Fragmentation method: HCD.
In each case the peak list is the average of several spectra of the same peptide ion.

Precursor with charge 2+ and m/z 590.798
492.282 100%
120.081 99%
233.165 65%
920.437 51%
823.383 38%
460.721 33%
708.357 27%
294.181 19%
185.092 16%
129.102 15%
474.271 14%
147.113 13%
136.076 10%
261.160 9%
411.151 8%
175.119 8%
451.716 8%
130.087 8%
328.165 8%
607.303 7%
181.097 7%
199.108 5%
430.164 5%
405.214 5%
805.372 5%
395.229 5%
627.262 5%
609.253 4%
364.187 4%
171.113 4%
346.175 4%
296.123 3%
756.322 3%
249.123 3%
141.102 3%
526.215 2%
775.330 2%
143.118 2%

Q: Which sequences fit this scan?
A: LFPDTDPTFK, probability 0.99

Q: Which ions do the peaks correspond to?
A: {"147.113": "y1", "294.181": "y2", "395.229": "y3", "492.282": "y4", "607.303": "y5", "708.357": "y6", "823.383": "y7", "920.437": "y8", "460.721": "y8^2", "261.160": "b2", "129.102": "y1-H2O", "130.087": "y1-NH3", "474.271": "y4-H2O", "805.372": "y7-H2O", "451.716": "y8-H2O^2", "233.165": "a2", "171.113": "PT-CO internal", "181.097": "PT-H2O internal", "199.108": "PT internal", "249.123": "TF internal", "328.165": "PTF-H2O internal", "346.175": "PTF internal", "526.215": "PDTDP internal", "627.262": "PDTDPT internal", "120.081": "immonium F"}